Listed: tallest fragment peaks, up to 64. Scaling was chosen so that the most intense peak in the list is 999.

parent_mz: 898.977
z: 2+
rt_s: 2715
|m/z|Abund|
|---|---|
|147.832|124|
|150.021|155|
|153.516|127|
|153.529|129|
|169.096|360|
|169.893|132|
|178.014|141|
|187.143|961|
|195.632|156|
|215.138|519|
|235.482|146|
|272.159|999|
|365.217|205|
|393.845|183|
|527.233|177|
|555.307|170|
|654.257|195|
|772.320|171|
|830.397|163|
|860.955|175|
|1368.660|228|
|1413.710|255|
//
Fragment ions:
- b3, 272.16
- a2, 187.14
- b2, 215.14
- internal PA, 169.10
- y3, 365.22
Candidate: TIGLPAINMSSSFIFAK (prob. 60%)

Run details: Source organism: Flavobacterium johnsoniae UW101. Conditions of this sample: strain: UW101; material: soluble fraction; extract: SDS-PAGE gel bands, trypsin digest. The enzyme used for digestion was trypsin. Instrument: Orbitrap Fusion Lumos.